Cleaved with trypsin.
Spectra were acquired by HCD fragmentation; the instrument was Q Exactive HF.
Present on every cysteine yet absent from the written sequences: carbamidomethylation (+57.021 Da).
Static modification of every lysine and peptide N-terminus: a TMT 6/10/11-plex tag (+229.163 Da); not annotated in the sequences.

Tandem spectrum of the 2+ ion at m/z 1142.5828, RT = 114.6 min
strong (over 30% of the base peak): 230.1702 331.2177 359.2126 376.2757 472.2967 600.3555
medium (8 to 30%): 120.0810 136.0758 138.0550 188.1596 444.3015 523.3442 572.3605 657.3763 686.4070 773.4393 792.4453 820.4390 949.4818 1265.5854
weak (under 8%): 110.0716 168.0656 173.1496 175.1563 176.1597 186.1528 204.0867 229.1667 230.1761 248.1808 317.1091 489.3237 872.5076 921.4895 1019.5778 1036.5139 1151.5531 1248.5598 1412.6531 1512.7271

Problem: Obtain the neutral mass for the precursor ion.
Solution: In daltons, 2283.151, from (m/z − 1.00728) × 2.

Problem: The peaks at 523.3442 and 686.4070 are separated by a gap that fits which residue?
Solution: Measured gap 163.0628 versus residue mass 163.0633: a match to tyrosine (Y).

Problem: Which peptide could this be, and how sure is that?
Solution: ELQGYESNDFVSYFK
How sure: secure, 99%

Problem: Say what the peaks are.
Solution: 120.0810 [imm(F)], 136.0758 [imm(Y)], 230.1702 [cleaved tag], 317.1091 [int(SND)], 331.2177 [a1], 359.2126 [b1], 376.2757 [y1], 444.3015 [a2], 472.2967 [b2], 523.3442 [y2], 572.3605 [a3], 600.3555 [b3], 657.3763 [b4], 686.4070 [y3], 773.4393 [y4], 792.4453 [a5], 820.4390 [b5], 872.5076 [y5], 921.4895 [a6], 949.4818 [b6], 1019.5778 [y6], 1036.5139 [b7], 1248.5598 [b9-NH3], 1265.5854 [b9], 1412.6531 [b10]

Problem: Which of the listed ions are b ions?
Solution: b1, b2, b3, b4, b5, b6, b7, b9 and b10.

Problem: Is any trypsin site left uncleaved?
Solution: Missed sites: 0.